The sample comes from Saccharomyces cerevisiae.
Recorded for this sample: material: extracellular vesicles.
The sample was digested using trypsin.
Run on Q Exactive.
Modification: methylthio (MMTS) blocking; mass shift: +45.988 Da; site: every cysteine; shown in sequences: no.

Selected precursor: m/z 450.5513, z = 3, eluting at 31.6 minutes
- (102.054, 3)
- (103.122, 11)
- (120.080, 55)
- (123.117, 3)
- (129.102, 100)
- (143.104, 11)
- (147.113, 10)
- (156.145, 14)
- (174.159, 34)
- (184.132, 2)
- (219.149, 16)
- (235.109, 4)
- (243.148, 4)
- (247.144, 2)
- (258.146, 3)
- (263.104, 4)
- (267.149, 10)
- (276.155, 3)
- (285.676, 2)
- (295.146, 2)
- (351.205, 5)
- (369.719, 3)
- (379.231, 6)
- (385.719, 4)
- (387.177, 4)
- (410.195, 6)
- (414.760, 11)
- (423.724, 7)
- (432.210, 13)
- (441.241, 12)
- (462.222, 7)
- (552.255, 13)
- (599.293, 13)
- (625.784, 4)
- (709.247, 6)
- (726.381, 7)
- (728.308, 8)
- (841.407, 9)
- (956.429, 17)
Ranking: {"VFFDIEHGEEK": "99%"}
Monoisotopic mass: 1348.6299 Da
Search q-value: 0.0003
Residues the ladder does not order: E6-H7, G8-E9
Labelled peaks: {"129.10": "y1-H2O", "120.08": "immonium F", "956.43": "y8", "219.15": "a2", "552.26": "y9^2+", "147.11": "y1", "841.41": "y7", "728.31": "y6", "462.22": "y4", "625.78": "y10^2+", "258.15": "y2-H2O", "102.05": "immonium E", "276.16": "y2", "247.14": "b2"}